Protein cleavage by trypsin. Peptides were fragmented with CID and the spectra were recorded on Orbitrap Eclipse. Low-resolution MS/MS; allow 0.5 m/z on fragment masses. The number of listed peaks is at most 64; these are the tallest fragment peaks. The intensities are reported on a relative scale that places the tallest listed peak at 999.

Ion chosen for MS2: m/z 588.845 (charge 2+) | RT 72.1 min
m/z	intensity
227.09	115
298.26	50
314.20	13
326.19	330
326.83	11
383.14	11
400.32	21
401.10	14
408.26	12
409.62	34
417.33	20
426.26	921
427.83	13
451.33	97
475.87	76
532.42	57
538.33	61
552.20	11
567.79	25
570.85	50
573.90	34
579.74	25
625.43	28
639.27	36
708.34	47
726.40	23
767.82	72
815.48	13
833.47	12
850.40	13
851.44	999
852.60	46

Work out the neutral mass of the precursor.
Neutral mass = 2 × (m/z − 1.00728) = 1175.675 Da.

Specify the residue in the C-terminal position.
Lysine, K.

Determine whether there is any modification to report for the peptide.
Yes, it carries acetylation on the N-terminus and a TMTpro tag on K8.

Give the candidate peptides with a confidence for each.
[+42.0106]-ALVPESSK[+304.2071]
Estimated probability: 99%

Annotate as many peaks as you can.
227.09 = b2; 298.26 = a3; 326.19 = b3; 417.33 = y5-H2O++; 426.26 = y5++; 451.33 = y1; 475.87 = y6++; 532.42 = y7++; 538.33 = y2; 579.74 = parent-H2O++; 625.43 = y3; 639.27 = b6; 708.34 = b7-H2O; 726.40 = b7; 833.47 = y5-H2O; 851.44 = y5; 852.60 = y5 13C

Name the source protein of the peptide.
LBH domain containing 1 (Lbhd1, A0A087WPA0), residues 2 to 9.

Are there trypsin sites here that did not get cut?
No missed cleavages.